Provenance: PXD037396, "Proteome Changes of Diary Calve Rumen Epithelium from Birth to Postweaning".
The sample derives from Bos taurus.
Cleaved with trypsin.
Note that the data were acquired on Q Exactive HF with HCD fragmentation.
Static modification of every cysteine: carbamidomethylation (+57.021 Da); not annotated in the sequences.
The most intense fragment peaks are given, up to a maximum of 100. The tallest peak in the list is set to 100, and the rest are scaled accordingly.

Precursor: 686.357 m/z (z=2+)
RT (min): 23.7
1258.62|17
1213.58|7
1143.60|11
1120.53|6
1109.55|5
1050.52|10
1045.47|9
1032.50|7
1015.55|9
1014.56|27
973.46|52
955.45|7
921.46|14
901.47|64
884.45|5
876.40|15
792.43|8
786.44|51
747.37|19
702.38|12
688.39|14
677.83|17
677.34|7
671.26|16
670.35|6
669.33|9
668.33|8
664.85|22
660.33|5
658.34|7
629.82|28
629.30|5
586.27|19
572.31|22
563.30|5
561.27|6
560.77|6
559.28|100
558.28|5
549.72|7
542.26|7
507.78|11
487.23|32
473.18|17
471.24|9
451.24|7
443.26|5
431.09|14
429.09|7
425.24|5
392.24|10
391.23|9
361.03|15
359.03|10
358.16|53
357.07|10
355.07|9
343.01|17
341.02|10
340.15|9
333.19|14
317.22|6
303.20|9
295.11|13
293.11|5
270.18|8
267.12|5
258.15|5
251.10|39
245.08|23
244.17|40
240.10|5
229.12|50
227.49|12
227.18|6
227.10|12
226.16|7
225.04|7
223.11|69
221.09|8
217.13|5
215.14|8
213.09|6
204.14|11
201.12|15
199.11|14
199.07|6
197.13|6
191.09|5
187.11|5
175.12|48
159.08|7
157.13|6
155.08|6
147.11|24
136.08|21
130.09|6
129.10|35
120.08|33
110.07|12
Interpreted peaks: y1 (175.12); y3 (333.19); y5 (559.28); y7 (786.44); y8 (901.47); y8(2+) (451.24); y9 (1014.56); y9(2+) (507.78); y10 (1143.60); y10(2+) (572.31); y11 (1258.62); y11(2+) (629.82); b2 (229.12); b3 (358.16); b4 (471.24); b5 (586.27); y5-NH3 (542.26); y6-NH3 (670.35); y8-NH3 (884.45); y10-H2O(2+) (563.30); b3-H2O (340.15); a2 (201.12)
Proposed peptide: IDELDVKPEGTR, high
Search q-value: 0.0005
Residues whose order the peaks leave open: V6-K7, P8-E9, G10-T11